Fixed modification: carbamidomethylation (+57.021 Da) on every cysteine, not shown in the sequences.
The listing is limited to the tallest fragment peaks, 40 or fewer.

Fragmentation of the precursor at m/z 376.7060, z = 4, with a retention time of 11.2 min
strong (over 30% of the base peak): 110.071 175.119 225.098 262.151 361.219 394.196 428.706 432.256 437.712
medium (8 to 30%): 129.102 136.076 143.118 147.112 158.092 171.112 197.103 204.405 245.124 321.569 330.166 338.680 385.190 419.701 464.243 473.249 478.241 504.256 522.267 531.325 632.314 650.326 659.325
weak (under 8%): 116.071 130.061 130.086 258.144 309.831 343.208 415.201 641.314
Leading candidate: HSPSIHQSVVAVSR
Estimated confidence: 99%
PTMs: none
Molecular formula: C64H106N22O20
Theoretical neutral mass: 1502.7954 Da
Share of listed intensity explained: 81%
Bond coverage: 10 of 13
From protein: Glycogen debranching enzyme (Agl, F8VPN4)
Protein positions: 735-748
Species: Mus musculus
Order not fixed by the main ion series: H1-S2, P3-I5
Peak labels: 175.119 y1 | 262.151 y2 | 361.219 y3 | 432.256 y4 | 531.325 y5 | 225.098 b2 | 522.267 b5 | 659.325 b6 | 330.166 b6++ | 394.196 b7++ | 437.712 b8++ | 158.092 y1-NH3 | 245.124 y2-NH3 | 343.208 y3-H2O | 504.256 b5-H2O | 641.314 b6-H2O | 385.190 b7-H2O++ | 428.706 b8-H2O++ | 478.241 b9-H2O++ | 197.103 a2 | 143.118 int. VA-CO | 171.112 int. VA | 258.144 int. AVS | 650.326 int. PSIHQS | 110.071 imm(H)

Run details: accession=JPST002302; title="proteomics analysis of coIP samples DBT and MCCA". Taxonomy: Mus musculus. Recorded for this sample: treatment: IgG control pull-down. The protease used was trypsin. Setup: Q Exactive, HCD.